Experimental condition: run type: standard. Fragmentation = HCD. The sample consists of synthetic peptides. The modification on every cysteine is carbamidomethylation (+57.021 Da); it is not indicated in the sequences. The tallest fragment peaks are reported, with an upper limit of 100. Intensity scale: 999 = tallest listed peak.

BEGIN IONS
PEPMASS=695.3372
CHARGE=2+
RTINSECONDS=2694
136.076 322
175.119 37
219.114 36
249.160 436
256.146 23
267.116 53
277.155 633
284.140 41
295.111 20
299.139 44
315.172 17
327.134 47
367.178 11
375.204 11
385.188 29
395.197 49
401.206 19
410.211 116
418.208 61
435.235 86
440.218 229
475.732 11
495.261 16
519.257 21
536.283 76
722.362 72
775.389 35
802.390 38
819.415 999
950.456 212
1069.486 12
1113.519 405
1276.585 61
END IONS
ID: IYYMPWTPYR 0.99
PTMs: none
Intensity explained: 96%
Cleavages seen: 8 of 9
Interpreted peaks:
Y immonium	136.076
y(1)	175.119
a(2)	249.160
int. PW-CO	256.146
int. YM-CO	267.116
b(2)	277.155
int. PW	284.140
int. YM	295.111
int. YY-CO	299.139
int. YY	327.134
int. PWT-H2O	367.178
int. PWT	385.188
y(6)-H2O(2+)	401.206
y(6)(2+)	410.211
y(3)-NH3	418.208
y(3)	435.235
b(3)	440.218
y(7)(2+)	475.732
y(4)-NH3	519.257
y(4)	536.283
y(5)	722.362
y(6)-NH3	802.390
y(6)	819.415
y(7)	950.456
y(8)	1113.519
y(9)	1276.585